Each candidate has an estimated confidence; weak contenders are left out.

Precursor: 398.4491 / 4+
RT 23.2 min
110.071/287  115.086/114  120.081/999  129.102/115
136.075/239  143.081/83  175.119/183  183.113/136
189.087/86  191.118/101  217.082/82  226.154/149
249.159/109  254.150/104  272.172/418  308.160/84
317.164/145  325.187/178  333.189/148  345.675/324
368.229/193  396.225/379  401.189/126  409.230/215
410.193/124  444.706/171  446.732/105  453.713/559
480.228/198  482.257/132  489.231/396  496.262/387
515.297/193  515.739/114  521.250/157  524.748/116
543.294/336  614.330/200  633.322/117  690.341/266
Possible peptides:
1. AT[Dehydrated]VAAFAASEGHSHPR | more likely than not
Measured neutral mass: 1589.767 Da
What each peak is:
110.071 Imm-H
115.086 internal AA-CO
120.081 Imm-F
143.081 internal AA
175.119 y1
183.113 internal T[Dehydrated]V
189.087 internal SE-CO
217.082 internal SE
226.154 a3
254.150 b3
272.172 y2
308.160 y5-H2O++
317.164 y5++
325.187 b4
345.675 y6++
368.229 a5
396.225 b5
401.189 y7-H2O++
409.230 y3
410.193 y7++
444.706 y8-H2O++
453.713 y8++
480.228 y9-H2O++
489.231 y9++
496.262 y4
515.297 a6
515.739 y10-H2O++
524.748 y10++
543.294 b6
614.330 b7
633.322 y5
690.341 y6

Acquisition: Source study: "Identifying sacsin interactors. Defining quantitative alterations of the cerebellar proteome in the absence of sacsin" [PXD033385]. Species listed for the study: Homo sapiens and Mus musculus. Recorded for this sample: strain: C57BL/6; material: cerebellum; genotype: Sacs knockout; extract: whole tissue lysate (8 M urea); method: Orbitrap Exploris 480. The proteins underwent trypsin digestion. Peptides were fragmented with HCD.